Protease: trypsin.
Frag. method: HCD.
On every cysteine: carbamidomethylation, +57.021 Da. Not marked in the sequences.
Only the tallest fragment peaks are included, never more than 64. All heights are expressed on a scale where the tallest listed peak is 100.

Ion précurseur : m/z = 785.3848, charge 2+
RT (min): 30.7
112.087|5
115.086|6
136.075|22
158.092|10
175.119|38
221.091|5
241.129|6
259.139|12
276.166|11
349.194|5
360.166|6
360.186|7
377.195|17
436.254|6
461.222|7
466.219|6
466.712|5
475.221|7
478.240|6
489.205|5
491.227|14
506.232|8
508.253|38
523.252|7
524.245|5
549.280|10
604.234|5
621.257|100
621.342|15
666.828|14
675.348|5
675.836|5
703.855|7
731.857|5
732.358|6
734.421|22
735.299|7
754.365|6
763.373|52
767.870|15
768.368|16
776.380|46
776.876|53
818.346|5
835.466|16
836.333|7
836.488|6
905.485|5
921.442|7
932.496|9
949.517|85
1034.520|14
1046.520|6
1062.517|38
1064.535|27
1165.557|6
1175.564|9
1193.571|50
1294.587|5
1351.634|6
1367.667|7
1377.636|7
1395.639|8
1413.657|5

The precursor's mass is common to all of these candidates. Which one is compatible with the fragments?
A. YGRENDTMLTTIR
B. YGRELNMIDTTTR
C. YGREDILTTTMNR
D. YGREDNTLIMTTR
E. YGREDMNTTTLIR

Option D: YGREDNTLIMTTR. b and y ions that find a matching peak: 12 for A, 11 for B, 11 for C, 20 for D and 11 for E.

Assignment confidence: almost certain, 99%
Peak identities:
immonium R-NH3: 112.087
immonium Y: 136.075
y1-NH3: 158.092
y1: 175.119
b2: 221.091
y2-NH3: 259.139
y2: 276.166
a3: 349.194
b3-NH3: 360.166
y3-NH3: 360.186
b3: 377.195
b8-H2O++: 466.219
b8-NH3++: 466.712
b8++: 475.221
a4: 478.240
b4-NH3: 489.205
y4-NH3: 491.227
b4: 506.232
y4: 508.253
b9-NH3++: 523.252
b5-NH3: 604.234
b5: 621.257
y5: 621.342
y11-NH3++: 666.828
y11++: 675.348
y12++: 703.855
y6: 734.421
b6: 735.299
prec-H2O++: 776.380
prec-NH3++: 776.876
b7-H2O: 818.346
y7: 835.466
y8-NH3: 932.496
y8: 949.517
a9: 1034.520
y9-H2O: 1046.520
b9: 1062.517
y9: 1064.535
a10: 1165.557
b10-H2O: 1175.564
b10: 1193.571
b11: 1294.587
a12: 1367.667
b12-H2O: 1377.636
b12: 1395.639